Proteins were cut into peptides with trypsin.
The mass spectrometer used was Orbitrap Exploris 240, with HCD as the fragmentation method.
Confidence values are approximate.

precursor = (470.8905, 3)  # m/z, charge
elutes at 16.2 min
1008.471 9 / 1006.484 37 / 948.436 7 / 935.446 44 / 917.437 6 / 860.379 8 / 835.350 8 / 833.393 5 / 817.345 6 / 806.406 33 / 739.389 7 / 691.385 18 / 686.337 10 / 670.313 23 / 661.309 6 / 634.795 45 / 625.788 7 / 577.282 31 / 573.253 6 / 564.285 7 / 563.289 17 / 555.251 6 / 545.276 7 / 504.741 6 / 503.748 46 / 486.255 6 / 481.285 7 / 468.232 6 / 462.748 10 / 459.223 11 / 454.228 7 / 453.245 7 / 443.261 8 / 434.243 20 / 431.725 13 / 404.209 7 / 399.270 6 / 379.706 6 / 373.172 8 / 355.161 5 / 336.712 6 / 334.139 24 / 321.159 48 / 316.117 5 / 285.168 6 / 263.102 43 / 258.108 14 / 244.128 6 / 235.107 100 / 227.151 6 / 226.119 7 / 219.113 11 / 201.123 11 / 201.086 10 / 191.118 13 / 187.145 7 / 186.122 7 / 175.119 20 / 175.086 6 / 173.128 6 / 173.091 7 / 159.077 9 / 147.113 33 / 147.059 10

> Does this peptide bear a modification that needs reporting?
Yes, the following: propionamide on C11.

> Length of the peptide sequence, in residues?
12 residues.

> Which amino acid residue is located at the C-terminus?
K (lysine).

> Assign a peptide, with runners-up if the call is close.
AADFAEDKEIC[Propionamide]K [99%]

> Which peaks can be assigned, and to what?
m/z 147.113: y1
m/z 173.091: int. AE-CO
m/z 191.118: int. FA-CO
m/z 201.086: int. AE
m/z 219.113: int. FA
m/z 235.107: int. DF-CO
m/z 244.128: int. DK
m/z 258.108: b3
m/z 263.102: int. DF
m/z 321.159: y2
m/z 334.139: int. ADF
m/z 355.161: int. EDK-H2O
m/z 373.172: int. EDK
m/z 434.243: y3
m/z 459.223: y7-H2O++
m/z 468.232: y7++
m/z 486.255: int. DKEI
m/z 503.748: y8++
m/z 545.276: y4-H2O
m/z 563.289: y4
m/z 577.282: y9++
m/z 625.788: y10-H2O++
m/z 634.795: y10++
m/z 661.309: y11-H2O++
m/z 670.313: y11++
m/z 691.385: y5
m/z 806.406: y6
m/z 917.437: y7-H2O
m/z 935.446: y7
m/z 1006.484: y8